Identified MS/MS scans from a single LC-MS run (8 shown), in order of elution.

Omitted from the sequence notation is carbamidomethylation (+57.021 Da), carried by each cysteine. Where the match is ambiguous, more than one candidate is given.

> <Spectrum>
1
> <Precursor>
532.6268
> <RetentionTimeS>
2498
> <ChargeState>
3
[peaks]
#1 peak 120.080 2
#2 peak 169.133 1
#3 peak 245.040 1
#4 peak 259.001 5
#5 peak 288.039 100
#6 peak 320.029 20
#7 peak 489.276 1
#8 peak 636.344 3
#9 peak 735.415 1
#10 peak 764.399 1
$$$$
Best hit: GGTQHLGLPVFNTVR
Probability: 90%
Next best: none
PTMs: none; Calculated mass: 1594.8580 Da; Stretches of unproven order: G1-L8, N12-R15
Fragment matches:
120.080  imm F
489.276  y4
636.344  y5
735.415  y6
764.399  b8

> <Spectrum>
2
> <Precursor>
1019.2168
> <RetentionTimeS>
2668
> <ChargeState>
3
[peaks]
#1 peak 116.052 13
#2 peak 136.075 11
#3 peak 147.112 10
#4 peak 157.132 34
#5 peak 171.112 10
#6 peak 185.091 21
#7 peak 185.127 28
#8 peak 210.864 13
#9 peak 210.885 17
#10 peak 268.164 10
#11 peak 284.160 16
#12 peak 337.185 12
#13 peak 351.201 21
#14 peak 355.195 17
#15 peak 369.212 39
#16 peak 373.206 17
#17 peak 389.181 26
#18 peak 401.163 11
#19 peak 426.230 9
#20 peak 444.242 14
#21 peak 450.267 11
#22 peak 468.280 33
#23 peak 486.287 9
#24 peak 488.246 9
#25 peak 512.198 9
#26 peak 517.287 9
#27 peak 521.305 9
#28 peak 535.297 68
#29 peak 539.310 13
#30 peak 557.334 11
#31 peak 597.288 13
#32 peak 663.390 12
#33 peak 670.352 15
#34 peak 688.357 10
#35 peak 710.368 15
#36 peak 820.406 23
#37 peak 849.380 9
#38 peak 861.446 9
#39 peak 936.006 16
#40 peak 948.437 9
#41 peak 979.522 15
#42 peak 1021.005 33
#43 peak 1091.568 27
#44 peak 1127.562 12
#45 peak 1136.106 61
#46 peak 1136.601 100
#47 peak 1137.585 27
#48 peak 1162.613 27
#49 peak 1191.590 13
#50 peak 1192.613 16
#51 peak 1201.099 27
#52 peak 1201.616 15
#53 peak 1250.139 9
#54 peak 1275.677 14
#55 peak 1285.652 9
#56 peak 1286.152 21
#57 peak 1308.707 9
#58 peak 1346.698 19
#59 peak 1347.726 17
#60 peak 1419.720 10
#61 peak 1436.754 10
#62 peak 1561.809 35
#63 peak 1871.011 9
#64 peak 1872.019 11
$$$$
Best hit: AITTVAVEPTDSPVISQALAGEELKPGPHK
Probability: 90%
Next best: none
PTMs: none; Calculated mass: 3054.6237 Da; Stretches of unproven order: A1-I2, T3-V5, V7-E8, P9-D11, P13-I15, S16-A18, G21-L24, P26-H29
Fragment matches:
147.112  y1
157.132  a2
185.127  b2
268.164  b3-H2O
284.160  internal SPV
369.212  b4-H2O
373.206  internal TTVA
401.163  internal PTDS
468.280  b5-H2O
486.287  b5
535.297  y5
539.310  b6-H2O
557.334  b6
663.390  y6
936.006  y18(2+)
979.522  y19(2+)
1091.568  y10
1127.562  y22-NH3(2+)
1136.106  y22(2+)
1136.601  y22(2+) M+1
1162.613  y11
1191.590  y23-H2O(2+)
1250.139  y24(2+)
1275.677  y12
1285.652  y25(2+)
1286.152  y25(2+) M+1
1561.809  y15
1871.011  y18
1872.019  y18 M+1

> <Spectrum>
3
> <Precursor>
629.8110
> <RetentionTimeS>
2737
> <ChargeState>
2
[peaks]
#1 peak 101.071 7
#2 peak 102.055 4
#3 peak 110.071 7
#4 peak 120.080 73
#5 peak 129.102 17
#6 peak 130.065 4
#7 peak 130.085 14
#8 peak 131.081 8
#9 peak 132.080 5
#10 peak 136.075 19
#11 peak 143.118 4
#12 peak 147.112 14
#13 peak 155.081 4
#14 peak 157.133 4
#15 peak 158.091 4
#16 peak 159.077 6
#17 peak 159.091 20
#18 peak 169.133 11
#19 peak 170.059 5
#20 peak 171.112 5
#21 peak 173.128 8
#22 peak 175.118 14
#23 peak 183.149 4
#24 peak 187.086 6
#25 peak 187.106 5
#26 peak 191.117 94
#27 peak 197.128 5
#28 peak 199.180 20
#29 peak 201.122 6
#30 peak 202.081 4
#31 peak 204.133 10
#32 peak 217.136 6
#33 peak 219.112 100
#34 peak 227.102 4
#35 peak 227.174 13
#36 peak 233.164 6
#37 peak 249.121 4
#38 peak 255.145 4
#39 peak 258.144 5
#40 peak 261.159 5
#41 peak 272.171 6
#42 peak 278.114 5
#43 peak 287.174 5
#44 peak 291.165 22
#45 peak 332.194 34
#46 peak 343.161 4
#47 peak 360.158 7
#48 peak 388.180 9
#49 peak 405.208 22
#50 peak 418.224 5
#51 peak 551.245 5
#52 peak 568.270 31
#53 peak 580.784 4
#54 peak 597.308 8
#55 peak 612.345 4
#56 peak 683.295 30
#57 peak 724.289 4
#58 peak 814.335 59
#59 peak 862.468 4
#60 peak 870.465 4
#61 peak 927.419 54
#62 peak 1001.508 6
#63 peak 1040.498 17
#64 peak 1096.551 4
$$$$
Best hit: AFILMDYNSGK
Probability: 99%
Next best: none
PTMs: none; Calculated mass: 1257.6064 Da; Stretches of unproven order: A1-F2
Fragment matches:
120.080  imm F
129.102  y1-H2O
130.085  y1-NH3
136.075  imm Y
147.112  y1
187.106  y2-NH3
191.117  a2
199.180  internal IL-CO
202.081  internal NS
204.133  y2
219.112  b2
227.174  internal IL
233.164  internal FI-CO
261.159  internal FI
278.114  internal YN
291.165  y3
332.194  b3
360.158  internal LMD
388.180  y4-NH3
405.208  y4
551.245  y5-NH3
568.270  y5
683.295  y6
814.335  y7
927.419  y8
1040.498  y9

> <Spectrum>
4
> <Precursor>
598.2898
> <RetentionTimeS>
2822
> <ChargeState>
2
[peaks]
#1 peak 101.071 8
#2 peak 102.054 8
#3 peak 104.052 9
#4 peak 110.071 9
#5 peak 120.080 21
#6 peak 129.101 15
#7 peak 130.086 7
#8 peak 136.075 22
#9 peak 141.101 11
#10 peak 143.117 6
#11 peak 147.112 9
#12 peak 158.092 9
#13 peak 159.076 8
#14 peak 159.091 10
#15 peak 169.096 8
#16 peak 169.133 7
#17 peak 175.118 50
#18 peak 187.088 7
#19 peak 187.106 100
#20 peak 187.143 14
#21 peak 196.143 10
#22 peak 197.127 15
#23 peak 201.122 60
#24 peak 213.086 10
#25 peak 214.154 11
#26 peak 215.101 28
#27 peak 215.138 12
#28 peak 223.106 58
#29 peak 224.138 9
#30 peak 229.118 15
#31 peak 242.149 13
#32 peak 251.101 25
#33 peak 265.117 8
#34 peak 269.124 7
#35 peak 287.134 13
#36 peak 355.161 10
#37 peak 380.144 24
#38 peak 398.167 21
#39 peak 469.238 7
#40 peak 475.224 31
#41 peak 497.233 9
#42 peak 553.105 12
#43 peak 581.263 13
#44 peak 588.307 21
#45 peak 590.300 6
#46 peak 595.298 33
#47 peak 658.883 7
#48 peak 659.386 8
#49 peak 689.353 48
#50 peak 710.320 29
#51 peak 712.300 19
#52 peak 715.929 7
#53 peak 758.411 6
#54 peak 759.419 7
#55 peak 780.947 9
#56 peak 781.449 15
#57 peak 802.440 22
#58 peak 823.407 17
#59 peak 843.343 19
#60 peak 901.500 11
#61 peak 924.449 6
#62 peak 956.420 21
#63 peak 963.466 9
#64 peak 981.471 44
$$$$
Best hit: DVGTLDAYWR
Probability: 99%
Next best: none
PTMs: none; Calculated mass: 1194.5669 Da; Stretches of unproven order: D1-V2, A7-W9
Fragment matches:
136.075  imm Y
158.092  y1-NH3
159.091  imm W
175.118  y1
187.106  a2
215.101  b2
355.161  b4-H2O
595.298  y4
710.320  y5
823.407  y6
924.449  y7
963.466  y8-H2O
981.471  y8

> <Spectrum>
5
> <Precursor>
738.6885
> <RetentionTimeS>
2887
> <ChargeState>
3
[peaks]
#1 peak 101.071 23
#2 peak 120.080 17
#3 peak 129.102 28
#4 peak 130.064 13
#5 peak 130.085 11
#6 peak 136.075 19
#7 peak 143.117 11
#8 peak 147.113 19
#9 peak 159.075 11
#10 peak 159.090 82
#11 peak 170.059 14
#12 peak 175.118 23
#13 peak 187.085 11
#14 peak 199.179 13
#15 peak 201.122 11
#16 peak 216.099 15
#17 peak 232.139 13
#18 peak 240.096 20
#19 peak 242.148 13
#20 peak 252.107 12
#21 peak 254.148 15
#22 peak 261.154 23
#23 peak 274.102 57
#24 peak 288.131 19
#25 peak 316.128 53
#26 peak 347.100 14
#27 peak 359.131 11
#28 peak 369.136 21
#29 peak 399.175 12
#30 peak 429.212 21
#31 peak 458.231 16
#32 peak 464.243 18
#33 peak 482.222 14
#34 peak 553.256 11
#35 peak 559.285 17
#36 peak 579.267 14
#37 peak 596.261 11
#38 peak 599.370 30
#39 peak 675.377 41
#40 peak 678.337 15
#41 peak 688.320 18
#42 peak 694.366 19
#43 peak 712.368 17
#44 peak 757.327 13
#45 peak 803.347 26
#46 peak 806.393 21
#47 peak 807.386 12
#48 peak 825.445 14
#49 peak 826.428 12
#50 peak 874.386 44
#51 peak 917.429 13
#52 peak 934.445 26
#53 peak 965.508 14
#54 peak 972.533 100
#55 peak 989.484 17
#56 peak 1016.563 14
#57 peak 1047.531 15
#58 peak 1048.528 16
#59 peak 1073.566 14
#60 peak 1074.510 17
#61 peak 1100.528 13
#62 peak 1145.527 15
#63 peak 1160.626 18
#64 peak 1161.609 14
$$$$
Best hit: EQELADAAQLASLADETPEGR
Probability: 99%
Next best: none
PTMs: none; Calculated mass: 2213.0448 Da; Stretches of unproven order: E1-A7, A8-L10, S12-L13, P18-E19
Fragment matches:
101.071  imm Q
175.118  y1
232.139  y2
240.096  b2-H2O
369.136  b3-H2O
458.231  y4
482.222  b4-H2O
553.256  b5-H2O
559.285  y5
688.320  y6
757.327  b7
803.347  y7
874.386  y8
1074.510  y10
1145.527  y11
Likely interfering peptide: WELLQQVDTSTR (2+, m/z 738.38): b2 316.128, b3 429.212, y4 464.243, y5 579.267, y6 678.337, y7 806.393, y9 1047.531, y10 1160.626

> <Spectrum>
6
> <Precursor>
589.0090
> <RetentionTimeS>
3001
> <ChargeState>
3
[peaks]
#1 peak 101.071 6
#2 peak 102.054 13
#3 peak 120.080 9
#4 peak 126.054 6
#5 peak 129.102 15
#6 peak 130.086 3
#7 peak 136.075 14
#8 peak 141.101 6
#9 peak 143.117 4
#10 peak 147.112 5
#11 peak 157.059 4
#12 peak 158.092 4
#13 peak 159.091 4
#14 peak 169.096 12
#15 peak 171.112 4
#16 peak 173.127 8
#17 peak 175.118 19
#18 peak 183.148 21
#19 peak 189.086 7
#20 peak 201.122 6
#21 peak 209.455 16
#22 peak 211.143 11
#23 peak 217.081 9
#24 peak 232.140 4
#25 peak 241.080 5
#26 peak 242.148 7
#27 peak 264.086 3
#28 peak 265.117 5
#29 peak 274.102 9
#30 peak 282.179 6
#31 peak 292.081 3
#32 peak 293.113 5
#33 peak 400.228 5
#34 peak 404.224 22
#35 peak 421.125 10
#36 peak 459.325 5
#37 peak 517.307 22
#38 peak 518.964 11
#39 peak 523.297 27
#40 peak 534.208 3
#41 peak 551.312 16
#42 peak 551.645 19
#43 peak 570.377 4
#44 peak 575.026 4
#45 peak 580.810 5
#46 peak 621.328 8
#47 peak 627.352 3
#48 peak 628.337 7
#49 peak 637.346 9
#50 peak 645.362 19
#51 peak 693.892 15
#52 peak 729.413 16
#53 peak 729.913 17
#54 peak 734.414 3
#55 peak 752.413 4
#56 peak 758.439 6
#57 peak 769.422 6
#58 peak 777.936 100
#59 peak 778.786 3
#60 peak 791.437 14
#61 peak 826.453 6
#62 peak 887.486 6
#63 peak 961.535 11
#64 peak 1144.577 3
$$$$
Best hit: LPPALLDYLVNRPQR
Probability: 99%
Next best: none
PTMs: none; Calculated mass: 1764.0046 Da; Stretches of unproven order: Y8-R12, P13-Q14
Fragment matches:
101.071  imm Q
136.075  imm Y
141.101  internal PA-CO
158.092  y1-NH3
169.096  internal PA
175.118  y1
183.148  a2
211.143  b2
282.179  internal PAL
400.228  y3
518.964  y13(3+)
523.297  y8(2+)
551.312  y14(3+)
551.645  y14(3+) M+1
580.810  y9(2+)
637.346  y10(2+)
693.892  y11(2+)
729.413  y12(2+)
729.913  y12(2+) M+1
752.413  y6-NH3
769.422  y13-NH3(2+)
777.936  y13(2+)

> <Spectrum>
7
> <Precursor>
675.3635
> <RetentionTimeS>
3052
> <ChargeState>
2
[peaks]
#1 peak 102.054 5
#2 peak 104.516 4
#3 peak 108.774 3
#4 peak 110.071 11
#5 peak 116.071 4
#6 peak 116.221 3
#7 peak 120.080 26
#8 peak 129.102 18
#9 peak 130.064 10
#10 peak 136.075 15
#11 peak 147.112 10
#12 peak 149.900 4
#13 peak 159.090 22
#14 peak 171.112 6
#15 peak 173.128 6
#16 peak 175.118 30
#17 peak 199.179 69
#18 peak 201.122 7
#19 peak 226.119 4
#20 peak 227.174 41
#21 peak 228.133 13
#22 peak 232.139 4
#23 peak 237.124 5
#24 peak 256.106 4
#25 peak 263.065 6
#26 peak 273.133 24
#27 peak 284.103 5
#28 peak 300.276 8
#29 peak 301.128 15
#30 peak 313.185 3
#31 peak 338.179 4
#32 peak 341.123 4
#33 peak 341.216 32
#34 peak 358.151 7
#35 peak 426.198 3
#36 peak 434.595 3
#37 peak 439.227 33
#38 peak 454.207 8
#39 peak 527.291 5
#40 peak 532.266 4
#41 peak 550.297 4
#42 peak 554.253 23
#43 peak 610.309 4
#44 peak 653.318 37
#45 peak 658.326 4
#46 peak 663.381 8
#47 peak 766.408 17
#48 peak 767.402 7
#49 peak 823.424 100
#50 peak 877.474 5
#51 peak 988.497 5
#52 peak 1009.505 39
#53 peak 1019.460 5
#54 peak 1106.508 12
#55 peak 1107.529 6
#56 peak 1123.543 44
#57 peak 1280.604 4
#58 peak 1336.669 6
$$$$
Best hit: LLNWGLVDTYR
Probability: 99%
Next best: none
PTMs: none; Calculated mass: 1348.7139 Da; Stretches of unproven order: none
Fragment matches:
136.075  imm Y
159.090  imm W
171.112  internal GL
175.118  y1
199.179  a2
227.174  b2
228.133  internal LN
273.133  internal NW-CO
301.128  internal NW
338.179  y2
341.216  b3
358.151  internal NWG
439.227  y3
527.291  b4
554.253  y4
610.309  y10-NH3(2+)
653.318  y5
766.408  y6
823.424  y7
1009.505  y8
1106.508  y9-NH3
1123.543  y9

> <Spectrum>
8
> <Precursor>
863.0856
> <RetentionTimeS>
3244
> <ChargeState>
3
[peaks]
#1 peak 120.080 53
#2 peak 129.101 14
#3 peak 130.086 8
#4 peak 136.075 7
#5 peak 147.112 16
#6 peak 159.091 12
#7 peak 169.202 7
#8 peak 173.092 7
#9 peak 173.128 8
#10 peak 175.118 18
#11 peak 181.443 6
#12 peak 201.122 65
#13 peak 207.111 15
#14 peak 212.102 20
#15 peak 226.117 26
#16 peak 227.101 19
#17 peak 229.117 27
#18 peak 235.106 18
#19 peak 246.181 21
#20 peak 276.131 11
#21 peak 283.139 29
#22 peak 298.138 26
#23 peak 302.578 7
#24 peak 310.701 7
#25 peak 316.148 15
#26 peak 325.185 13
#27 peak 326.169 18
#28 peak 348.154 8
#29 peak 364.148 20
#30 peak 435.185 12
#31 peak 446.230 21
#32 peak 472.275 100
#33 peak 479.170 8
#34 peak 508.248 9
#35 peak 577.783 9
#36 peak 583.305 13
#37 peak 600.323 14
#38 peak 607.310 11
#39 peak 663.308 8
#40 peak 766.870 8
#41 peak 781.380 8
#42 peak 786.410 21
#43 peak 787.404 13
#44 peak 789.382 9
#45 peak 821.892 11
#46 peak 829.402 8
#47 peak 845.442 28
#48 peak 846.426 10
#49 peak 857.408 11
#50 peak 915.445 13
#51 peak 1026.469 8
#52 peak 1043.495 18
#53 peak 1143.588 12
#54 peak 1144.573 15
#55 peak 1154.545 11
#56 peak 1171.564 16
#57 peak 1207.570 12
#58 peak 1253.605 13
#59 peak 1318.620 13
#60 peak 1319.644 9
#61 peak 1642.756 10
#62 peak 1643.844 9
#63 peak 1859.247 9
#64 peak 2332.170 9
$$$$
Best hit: DISFEAPNAPQVFQQEWQPEVK
Probability: 99%
Next best: none
PTMs: none; Calculated mass: 2586.2391 Da; Stretches of unproven order: D1-I2, F4-A6, P7-A9, P10-V12, P19-E20
Fragment matches:
120.080  imm F
129.101  y1-H2O
130.086  y1-NH3
147.112  y1
159.091  imm W
201.122  a2
207.111  internal SF-CO
212.102  internal PN
226.117  internal PQ
227.101  internal PE
229.117  b2
235.106  internal SF
246.181  y2
276.131  internal FQ
283.139  internal APN
298.138  b3-H2O
316.148  b3
325.185  internal PQV
326.169  internal PEV
348.154  internal FEA
364.148  internal SFE
435.185  internal SFEA
472.275  y4
508.248  internal PNAPQ
577.783  y9-NH3(2+)
583.305  y5-NH3
600.323  y5
607.310  internal PNAPQV
663.308  b6
786.410  y6
821.892  y13(2+)
857.408  precursor-NH3(3+)
915.445  y7
1026.469  y8-NH3
1043.495  y8
1154.545  y9-NH3
1171.564  y9
1318.620  y10

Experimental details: The digesting enzyme was trypsin. Mass spectrometer used: Q Exactive HF-X.